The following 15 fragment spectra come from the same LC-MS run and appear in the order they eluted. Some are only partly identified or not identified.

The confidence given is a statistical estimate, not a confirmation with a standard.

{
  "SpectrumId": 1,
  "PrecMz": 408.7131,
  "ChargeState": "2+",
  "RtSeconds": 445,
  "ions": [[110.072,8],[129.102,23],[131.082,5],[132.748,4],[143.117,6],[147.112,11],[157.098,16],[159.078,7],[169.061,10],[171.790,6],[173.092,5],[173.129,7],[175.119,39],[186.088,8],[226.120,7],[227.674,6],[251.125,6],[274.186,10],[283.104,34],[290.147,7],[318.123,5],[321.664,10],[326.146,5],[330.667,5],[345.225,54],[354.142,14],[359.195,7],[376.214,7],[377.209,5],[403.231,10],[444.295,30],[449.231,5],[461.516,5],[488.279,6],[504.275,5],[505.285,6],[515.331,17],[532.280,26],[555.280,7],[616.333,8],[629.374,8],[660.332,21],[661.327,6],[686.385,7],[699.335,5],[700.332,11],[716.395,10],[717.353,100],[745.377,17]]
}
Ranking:
1. VGQELDR: 0.99
Matched peaks: 129.102 = a2 | 157.098 = b2 | 175.119 = y1 | 186.088 = internal-GQ | 290.147 = y2 | 321.664 = y5-H2O^2 | 330.667 = y5^2 | 403.231 = y3 | 660.332 = y5 | 700.332 = y6-NH3 | 717.353 = y6

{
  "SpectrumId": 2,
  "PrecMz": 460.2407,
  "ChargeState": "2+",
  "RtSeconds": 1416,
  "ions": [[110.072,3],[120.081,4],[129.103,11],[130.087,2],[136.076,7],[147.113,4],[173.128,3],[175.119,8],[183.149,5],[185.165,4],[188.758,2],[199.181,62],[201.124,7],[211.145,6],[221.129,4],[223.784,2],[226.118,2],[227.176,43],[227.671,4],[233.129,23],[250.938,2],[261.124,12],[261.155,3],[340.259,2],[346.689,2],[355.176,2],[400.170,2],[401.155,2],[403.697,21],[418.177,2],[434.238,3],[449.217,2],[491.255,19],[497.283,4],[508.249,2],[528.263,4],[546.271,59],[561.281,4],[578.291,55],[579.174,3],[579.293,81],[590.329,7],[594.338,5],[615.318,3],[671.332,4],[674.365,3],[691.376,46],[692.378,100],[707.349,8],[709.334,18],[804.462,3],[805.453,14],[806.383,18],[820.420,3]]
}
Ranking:
1. IPYPGMNK: 0.99
Matched peaks: 129.103 = y1-H2O | 130.087 = y1-NH3 | 136.076 = imm Y | 147.113 = y1 | 183.149 = a2 | 211.145 = b2 | 261.155 = y2 | 355.176 = y6^2 | 403.697 = y7^2 | 449.217 = y4 | 546.271 = y5 | 709.334 = y6 | 806.383 = y7

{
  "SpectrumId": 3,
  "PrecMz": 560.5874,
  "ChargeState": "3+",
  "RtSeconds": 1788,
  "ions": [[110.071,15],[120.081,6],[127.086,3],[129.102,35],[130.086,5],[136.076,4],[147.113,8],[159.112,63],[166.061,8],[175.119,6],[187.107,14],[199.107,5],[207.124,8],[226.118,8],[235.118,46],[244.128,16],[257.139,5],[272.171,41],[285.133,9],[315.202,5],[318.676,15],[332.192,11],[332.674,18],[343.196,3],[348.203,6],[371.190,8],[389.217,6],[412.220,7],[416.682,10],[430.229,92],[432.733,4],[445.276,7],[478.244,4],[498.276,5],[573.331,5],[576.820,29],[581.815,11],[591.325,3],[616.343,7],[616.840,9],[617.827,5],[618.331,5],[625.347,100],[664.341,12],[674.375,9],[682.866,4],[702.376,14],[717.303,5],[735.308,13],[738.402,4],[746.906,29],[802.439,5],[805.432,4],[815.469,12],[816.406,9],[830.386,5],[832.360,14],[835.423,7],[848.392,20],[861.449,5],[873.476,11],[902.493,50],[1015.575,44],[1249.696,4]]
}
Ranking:
1. YEHASFIPSC(+57.02)TPDR: 0.60
Matched peaks: 110.071 = imm H | 120.081 = imm F | 136.076 = imm Y | 175.119 = y1 | 416.682 = y7^2 | 717.303 = b6-H2O | 735.308 = b6 | 830.386 = b7-H2O | 832.360 = y7 | 848.392 = b7
Likely also present: SVKDPHLSLEQLGQK (3+), giving 147.113 = y1 | 187.107 = b2 | 315.202 = b3 | 332.192 = y3 | 430.229 = b4 | 445.276 = y4 | 573.331 = y5 | 664.341 = b6 | 702.376 = y6 | 902.493 = y8 | 1015.575 = y9

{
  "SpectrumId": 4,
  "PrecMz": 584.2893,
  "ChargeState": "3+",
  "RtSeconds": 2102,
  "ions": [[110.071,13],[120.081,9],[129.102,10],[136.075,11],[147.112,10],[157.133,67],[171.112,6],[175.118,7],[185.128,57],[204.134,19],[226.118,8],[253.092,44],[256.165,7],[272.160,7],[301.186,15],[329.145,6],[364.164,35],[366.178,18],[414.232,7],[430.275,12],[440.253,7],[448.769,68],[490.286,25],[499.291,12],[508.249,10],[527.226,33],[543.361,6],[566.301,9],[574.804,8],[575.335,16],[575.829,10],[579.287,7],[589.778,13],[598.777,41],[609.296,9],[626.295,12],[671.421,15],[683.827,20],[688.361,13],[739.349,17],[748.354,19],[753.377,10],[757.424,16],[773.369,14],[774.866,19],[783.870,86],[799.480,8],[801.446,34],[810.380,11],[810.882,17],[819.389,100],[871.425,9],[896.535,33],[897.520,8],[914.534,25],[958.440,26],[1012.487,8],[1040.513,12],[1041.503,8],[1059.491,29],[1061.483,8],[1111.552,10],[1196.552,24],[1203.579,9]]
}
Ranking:
1. ALAELGYERTPSQC(+57.02)R: 0.90
Matched peaks: 136.075 = imm Y | 157.133 = a2 | 175.118 = y1 | 185.128 = b2 | 256.165 = b3 | 589.778 = y9-H2O^2 | 598.777 = y9^2 | 683.827 = y11^2 | 739.349 = y12-H2O^2 | 774.866 = y13-H2O^2 | 783.870 = y13^2 | 1196.552 = y9

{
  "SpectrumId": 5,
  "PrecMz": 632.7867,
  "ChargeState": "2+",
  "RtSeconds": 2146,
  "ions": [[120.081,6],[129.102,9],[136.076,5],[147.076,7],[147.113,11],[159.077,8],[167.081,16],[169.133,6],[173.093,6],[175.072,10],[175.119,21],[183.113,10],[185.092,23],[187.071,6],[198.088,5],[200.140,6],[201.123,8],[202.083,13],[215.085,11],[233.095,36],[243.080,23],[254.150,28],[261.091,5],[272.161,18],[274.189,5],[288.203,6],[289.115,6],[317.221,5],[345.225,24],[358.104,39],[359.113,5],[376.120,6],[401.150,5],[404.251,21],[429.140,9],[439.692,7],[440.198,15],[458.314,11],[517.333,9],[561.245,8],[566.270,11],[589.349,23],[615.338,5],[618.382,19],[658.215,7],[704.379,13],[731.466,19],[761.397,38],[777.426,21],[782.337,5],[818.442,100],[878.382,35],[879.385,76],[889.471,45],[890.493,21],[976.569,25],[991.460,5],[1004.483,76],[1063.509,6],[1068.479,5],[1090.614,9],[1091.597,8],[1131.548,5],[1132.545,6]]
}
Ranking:
1. EMDAGGDMIAVR: 0.99
Matched peaks: 175.119 = y1 | 233.095 = a2 | 243.080 = b2-H2O | 261.091 = b2 | 274.189 = y2 | 345.225 = y3 | 358.104 = b3-H2O | 376.120 = b3 | 429.140 = b4-H2O | 458.314 = y4 | 589.349 = y5 | 658.215 = b7-H2O | 704.379 = y6 | 761.397 = y7 | 889.471 = y9 | 1004.483 = y10

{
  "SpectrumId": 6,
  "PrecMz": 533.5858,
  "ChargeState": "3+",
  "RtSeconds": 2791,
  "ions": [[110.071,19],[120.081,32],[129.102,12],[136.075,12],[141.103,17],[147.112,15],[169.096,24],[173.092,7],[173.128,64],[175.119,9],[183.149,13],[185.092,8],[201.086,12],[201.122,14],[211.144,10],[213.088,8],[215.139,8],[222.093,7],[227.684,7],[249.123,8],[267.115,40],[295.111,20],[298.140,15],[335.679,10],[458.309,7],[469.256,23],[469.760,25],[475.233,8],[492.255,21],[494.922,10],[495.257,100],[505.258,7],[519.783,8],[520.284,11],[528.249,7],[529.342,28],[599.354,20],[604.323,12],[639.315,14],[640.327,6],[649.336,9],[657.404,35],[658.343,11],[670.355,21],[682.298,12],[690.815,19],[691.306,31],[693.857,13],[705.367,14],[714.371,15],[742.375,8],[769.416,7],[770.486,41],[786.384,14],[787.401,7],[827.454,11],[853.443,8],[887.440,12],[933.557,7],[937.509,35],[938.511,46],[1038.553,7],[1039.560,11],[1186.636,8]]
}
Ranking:
1. TVQMDHTFFPGYR: 0.99
Matched peaks: 110.071 = imm H | 120.081 = imm F | 136.075 = imm Y | 173.128 = a2 | 175.119 = y1 | 201.122 = b2 | 475.233 = y4-NH3 | 492.255 = y4 | 639.315 = y5 | 690.815 = y11-H2O^2 | 691.306 = y11-NH3^2 | 786.384 = y6 | 887.440 = y7
Likely also present: MYLQAAIVR (2+), giving 295.111 = b2 | 458.309 = y4 | 529.342 = y5 | 657.404 = y6 | 770.486 = y7

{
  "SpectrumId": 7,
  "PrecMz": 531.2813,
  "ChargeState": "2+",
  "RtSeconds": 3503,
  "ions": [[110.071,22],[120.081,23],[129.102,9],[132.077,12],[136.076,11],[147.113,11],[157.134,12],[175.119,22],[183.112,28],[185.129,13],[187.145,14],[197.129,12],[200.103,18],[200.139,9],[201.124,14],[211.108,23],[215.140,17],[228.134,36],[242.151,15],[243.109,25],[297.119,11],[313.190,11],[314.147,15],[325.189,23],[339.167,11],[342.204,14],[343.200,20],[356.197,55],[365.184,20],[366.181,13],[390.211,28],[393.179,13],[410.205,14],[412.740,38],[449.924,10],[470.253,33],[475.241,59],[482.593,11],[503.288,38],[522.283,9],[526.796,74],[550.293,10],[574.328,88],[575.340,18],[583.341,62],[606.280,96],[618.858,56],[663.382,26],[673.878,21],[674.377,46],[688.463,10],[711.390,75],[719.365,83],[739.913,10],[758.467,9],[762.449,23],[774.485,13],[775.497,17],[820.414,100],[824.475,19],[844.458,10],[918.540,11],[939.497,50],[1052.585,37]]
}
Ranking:
1. AGLTLMWNR: 0.99
Matched peaks: 175.119 = y1 | 242.151 = b3 | 325.189 = b4-H2O | 343.200 = b4 | 475.241 = y3 | 522.283 = precursor-H2O^2 | 606.280 = y4 | 719.365 = y5 | 820.414 = y6
Likely also present: LNQALLDLHALGSAR (3+), giving 228.134 = b2 | 390.211 = y4 | 574.328 = y6 | 711.390 = y7 | 824.475 = y8 | 939.497 = y9 | 1052.585 = y10

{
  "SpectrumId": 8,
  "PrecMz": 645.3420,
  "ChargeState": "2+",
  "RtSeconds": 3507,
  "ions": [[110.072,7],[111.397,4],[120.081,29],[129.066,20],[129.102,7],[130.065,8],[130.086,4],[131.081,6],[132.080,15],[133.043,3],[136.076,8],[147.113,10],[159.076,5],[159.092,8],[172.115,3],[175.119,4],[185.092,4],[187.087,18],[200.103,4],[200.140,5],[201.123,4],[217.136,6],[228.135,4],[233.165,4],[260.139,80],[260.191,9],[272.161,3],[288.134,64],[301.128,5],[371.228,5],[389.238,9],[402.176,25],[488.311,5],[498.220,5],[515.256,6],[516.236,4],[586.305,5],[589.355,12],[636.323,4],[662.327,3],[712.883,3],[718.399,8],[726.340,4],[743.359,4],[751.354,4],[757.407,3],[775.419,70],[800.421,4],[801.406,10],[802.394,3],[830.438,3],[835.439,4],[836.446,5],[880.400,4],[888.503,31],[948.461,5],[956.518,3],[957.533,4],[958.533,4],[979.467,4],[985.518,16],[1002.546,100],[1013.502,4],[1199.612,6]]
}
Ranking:
1. TWNLGETVELK: 0.99
Matched peaks: 129.102 = y1-H2O | 130.086 = y1-NH3 | 147.113 = y1 | 159.092 = imm W | 200.140 = internal-NL-CO | 201.123 = internal-TV | 228.135 = internal-NL | 260.139 = a2 | 288.134 = b2 | 301.128 = internal-WN | 371.228 = y3-H2O | 389.238 = y3 | 402.176 = b3 | 488.311 = y4 | 515.256 = b4 | 586.305 = y10-NH3^2 | 589.355 = y5 | 718.399 = y6 | 757.407 = y7-H2O | 775.419 = y7 | 888.503 = y8 | 985.518 = y9-NH3 | 1002.546 = y9

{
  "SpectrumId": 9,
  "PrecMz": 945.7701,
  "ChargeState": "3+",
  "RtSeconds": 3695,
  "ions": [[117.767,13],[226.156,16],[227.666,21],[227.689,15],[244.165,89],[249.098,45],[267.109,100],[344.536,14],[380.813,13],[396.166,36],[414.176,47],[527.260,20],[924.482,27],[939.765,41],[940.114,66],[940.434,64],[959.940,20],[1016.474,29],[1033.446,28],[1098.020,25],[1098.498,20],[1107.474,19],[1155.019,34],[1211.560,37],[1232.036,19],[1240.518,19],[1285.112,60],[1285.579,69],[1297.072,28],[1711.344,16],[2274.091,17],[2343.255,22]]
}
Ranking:
1. EHFINYLTQC(+57.02)HC(+57.02)YHVAEFELPK: 0.90
Matched peaks: 226.156 = y2-H2O | 244.165 = y2 | 249.098 = b2-H2O | 267.109 = b2 | 396.166 = b3-H2O | 414.176 = b3 | 527.260 = b4 | 939.765 = precursor-H2O^3 | 940.114 = precursor-NH3^3 | 959.940 = y15^2 | 1016.474 = y16^2 | 1098.020 = y17^2 | 1155.019 = y18^2 | 1211.560 = y19^2 | 1285.112 = y20^2

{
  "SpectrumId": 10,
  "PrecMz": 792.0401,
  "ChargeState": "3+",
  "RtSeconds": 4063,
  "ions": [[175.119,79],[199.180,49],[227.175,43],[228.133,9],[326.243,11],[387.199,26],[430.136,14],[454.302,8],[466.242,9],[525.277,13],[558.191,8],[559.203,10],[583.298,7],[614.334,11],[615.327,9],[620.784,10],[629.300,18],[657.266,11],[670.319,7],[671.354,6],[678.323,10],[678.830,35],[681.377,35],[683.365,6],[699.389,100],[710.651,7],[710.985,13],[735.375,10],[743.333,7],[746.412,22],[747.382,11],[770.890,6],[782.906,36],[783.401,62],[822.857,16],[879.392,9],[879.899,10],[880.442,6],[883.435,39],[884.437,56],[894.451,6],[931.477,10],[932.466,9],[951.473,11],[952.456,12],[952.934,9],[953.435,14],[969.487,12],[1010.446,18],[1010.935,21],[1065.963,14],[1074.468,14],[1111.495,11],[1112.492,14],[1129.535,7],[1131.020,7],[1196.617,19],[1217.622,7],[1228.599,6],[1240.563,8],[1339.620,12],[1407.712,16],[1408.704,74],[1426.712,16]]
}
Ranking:
1. LLQDFLC(+57.02)AEGHGNQELWSEK: 0.90
Matched peaks: 199.180 = a2 | 227.175 = b2 | 387.199 = y6-H2O^2 | 822.857 = y14^2 | 879.392 = y15^2 | 879.899 = y15^2 13C | 952.934 = y16^2 | 953.435 = y16^2 13C | 1010.446 = y17^2 | 1065.963 = y18-NH3^2 | 1074.468 = y18^2 | 1129.535 = b10-H2O | 1131.020 = y19^2

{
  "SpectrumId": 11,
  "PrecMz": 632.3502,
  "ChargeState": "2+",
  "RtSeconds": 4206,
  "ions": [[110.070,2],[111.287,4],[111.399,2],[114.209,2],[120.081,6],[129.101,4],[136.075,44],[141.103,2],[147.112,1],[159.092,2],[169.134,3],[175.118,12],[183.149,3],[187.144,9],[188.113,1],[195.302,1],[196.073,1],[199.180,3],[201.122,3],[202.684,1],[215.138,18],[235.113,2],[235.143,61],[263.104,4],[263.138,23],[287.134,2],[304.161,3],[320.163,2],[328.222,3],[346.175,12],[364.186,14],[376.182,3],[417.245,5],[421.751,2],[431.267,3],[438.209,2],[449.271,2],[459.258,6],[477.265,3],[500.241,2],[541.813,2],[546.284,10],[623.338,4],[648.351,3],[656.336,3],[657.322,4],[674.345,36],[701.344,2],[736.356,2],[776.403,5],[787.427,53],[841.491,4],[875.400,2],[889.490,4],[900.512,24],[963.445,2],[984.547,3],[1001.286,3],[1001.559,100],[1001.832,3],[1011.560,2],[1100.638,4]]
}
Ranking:
1. YVTLLQELER: 0.99
Matched peaks: 136.075 = imm Y | 175.118 = y1 | 187.144 = internal-TL-CO | 201.122 = internal-VT | 215.138 = internal-TL | 235.143 = a2 | 263.138 = b2 | 287.134 = y2-NH3 | 304.161 = y2 | 328.222 = internal-TLL | 346.175 = b3-H2O | 364.186 = b3 | 417.245 = y3 | 459.258 = b4-H2O | 477.265 = b4 | 541.813 = y9-H2O^2 | 546.284 = y4 | 623.338 = precursor-H2O^2 | 656.336 = y5-H2O | 657.322 = y5-NH3 | 674.345 = y5 | 787.427 = y6 | 900.512 = y7 | 1001.559 = y8 | 1100.638 = y9

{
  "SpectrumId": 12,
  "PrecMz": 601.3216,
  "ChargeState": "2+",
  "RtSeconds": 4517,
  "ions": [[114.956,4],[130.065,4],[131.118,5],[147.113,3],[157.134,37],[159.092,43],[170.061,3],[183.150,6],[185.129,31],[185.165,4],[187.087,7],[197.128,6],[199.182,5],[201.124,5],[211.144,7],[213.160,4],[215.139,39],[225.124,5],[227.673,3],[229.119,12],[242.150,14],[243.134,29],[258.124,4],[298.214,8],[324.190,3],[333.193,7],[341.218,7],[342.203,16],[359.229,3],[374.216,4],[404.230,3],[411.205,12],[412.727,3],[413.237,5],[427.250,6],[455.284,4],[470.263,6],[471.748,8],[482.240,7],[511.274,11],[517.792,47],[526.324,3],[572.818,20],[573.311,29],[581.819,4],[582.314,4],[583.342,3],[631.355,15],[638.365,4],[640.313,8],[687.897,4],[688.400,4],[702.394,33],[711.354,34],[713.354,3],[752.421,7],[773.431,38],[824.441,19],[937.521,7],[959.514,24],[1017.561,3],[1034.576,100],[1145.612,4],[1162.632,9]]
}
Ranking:
1. ELWAALNAWK: 0.99
Matched peaks: 147.113 = y1 | 159.092 = imm W | 215.139 = a2 | 225.124 = b2-H2O | 243.134 = b2 | 333.193 = y2 | 404.230 = y3 | 411.205 = b3-H2O | 471.748 = y8-NH3^2 | 482.240 = b4-H2O | 631.355 = y5 | 702.394 = y6 | 773.431 = y7 | 959.514 = y8
Likely also present: ALIEVLQPLIAEHQAR (3+), giving 185.129 = b2 | 298.214 = b3 | 374.216 = y3 | 511.274 = y4 | 526.324 = b5 | 640.313 = y5 | 711.354 = y6 | 824.441 = y7 | 937.521 = y8 | 1034.576 = y9 | 1162.632 = y10

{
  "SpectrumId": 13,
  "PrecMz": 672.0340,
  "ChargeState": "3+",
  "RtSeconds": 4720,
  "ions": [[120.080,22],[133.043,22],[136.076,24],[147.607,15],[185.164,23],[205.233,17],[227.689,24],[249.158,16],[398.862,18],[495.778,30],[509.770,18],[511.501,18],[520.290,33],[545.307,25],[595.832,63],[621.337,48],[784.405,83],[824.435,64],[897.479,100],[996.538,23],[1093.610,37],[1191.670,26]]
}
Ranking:
1. LPKPDLC(+57.02)PPVLYTLMTR: 0.90
Matched peaks: 133.043 = imm C(cam) | 136.076 = imm Y | 509.770 = b9^2 | 520.290 = y4 | 595.832 = y10^2 | 621.337 = y5 | 784.405 = y6 | 824.435 = b7 | 897.479 = y7 | 996.538 = y8 | 1093.610 = y9

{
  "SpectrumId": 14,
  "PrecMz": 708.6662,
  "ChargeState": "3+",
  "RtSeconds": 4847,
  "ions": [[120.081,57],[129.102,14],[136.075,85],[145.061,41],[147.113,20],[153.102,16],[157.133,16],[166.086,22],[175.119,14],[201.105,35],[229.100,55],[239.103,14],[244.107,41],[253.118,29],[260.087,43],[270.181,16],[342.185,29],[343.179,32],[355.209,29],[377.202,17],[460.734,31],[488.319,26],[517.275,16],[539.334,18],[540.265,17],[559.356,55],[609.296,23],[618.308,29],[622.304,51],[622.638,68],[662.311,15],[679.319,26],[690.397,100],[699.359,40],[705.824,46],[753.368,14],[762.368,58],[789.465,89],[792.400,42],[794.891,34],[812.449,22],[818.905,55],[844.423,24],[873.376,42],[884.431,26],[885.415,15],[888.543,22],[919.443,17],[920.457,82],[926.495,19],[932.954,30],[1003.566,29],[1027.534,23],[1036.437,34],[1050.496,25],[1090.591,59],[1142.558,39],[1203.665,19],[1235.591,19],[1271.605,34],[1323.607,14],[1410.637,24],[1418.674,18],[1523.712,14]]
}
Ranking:
1. SGDPMILSC(+57.02)LMEHLYTEK: 0.99
Matched peaks: 129.102 = y1-H2O | 136.075 = imm Y | 145.061 = b2 | 147.113 = y1 | 260.087 = b3 | 342.185 = internal-PMI | 377.202 = y3 | 540.265 = y4 | 622.304 = y15^3 | 622.638 = y15^3 13C | 662.311 = y10^2 | 705.824 = y11^2 | 753.368 = y12-H2O^2 | 762.368 = y12^2 | 818.905 = y13^2 | 884.431 = y14^2 | 919.443 = y7 | 932.954 = y15^2 | 1050.496 = y8 | 1323.607 = y10 | 1410.637 = y11 | 1523.712 = y12
Likely also present: VQHQDALQISDVVMASLLR (3+), giving 175.119 = y1 | 488.319 = y4 | 559.356 = y5 | 679.319 = b6 | 690.397 = y6 | 789.465 = y7 | 792.400 = b7 | 920.457 = b8 | 1003.566 = y9 | 1090.591 = y10

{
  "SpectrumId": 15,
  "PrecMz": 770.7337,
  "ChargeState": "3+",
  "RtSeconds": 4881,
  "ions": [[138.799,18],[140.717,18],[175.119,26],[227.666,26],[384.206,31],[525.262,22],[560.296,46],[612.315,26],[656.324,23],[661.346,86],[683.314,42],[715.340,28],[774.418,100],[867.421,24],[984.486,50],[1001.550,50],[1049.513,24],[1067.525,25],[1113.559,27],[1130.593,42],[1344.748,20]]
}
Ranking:
1. FHVSPDPSVTLENLLTWQAR: 0.99
Matched peaks: 175.119 = y1 | 384.206 = b3 | 525.262 = b10-H2O^2 | 560.296 = y4 | 661.346 = y5 | 683.314 = b6 | 774.418 = y6 | 1001.550 = y8 | 1049.513 = b10-H2O | 1067.525 = b10 | 1113.559 = y9-NH3 | 1130.593 = y9 | 1344.748 = y11

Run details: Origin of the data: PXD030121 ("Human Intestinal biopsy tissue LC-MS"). Material from Homo sapiens was analysed. Experimental condition: material: colon biopsy tissue; clinical group: severe ulcerative colitis; treatment: none (no infliximab history). The digest was prepared with trypsin. Fragmentation by HCD; spectra measured on Orbitrap Exploris 480.